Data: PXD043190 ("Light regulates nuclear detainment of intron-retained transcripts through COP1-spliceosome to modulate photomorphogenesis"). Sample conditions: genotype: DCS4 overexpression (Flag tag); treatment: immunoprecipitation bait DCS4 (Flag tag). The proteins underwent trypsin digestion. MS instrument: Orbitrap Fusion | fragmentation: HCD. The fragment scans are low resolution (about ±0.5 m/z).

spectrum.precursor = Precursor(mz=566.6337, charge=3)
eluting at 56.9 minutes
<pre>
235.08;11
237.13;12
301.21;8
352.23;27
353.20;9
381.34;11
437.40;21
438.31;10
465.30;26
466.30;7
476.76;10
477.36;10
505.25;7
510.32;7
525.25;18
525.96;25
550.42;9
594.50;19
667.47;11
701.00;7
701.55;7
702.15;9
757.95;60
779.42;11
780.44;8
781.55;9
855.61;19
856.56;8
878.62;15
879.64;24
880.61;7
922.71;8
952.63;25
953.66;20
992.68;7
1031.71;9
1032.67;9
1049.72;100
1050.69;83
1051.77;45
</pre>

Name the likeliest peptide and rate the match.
{"ALIDVHPPPTFESFK": "near certain"}

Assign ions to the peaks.
ion	m/z
y3	381.34
y4	510.32
y7	855.61
y8	952.63
y8 2+	476.76
y9	1049.72
y9 2+	525.25
y12 2+	701.00
b9-H2O	922.71
y7 isotope	856.56
y9 isotope	1050.69

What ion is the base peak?
The signal at m/z 1049.72 corresponds to y9, namely the last 9 residues (PPPTFESFK), charge 1+.

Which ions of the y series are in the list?
y3, y4, y7, y8, y9 and y12.